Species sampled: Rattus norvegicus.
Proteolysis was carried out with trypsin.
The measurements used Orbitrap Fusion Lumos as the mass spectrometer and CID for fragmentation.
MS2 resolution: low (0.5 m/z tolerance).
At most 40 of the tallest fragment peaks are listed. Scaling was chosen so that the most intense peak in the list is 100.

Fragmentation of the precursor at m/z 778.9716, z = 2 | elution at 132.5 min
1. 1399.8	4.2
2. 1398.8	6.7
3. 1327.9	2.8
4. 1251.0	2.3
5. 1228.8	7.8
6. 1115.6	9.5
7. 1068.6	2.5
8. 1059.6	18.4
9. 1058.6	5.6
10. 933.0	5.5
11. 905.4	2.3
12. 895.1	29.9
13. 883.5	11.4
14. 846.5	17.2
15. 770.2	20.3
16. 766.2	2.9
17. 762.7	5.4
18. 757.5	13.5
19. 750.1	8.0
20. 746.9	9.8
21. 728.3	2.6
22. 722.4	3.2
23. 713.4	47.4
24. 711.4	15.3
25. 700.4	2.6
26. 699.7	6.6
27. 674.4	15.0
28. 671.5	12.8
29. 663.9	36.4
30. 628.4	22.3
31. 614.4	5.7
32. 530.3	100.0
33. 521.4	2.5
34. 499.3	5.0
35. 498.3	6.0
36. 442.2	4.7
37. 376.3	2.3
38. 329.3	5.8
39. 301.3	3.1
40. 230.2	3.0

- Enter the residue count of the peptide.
  Its length is 11 residues.

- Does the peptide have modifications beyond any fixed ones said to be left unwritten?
  Yes. The peptide carries the following: a TMT 6/10/11-plex tag on the N-terminus and a TMT 6/10/11-plex tag on K4.

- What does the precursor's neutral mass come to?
  The m/z less the proton mass (1.00728), all multiplied by 2, is 1555.929 Da.

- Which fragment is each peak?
  498.3 -> y5; 301.3 -> b1 +[TMT6plex]-A; 530.3 -> b3 +TQ; 1059.6 -> b6 +K[TMT6plex]GD; 628.4 -> b8++ +PV; 663.9 -> b9++ +A; 713.4 -> b10++ +V; 770.2 -> parent-H2O++

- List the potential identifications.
  [TMT6plex]-ATQK[TMT6plex]GDPVAVL (99%)

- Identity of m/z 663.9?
  Peak m/z 663.9 -> b9++: the first 9 residues (ATQKGDPVA), charge 2+.

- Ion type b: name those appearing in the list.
  b1, b3, b6, b8, b9 and b10.

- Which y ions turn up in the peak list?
  y5.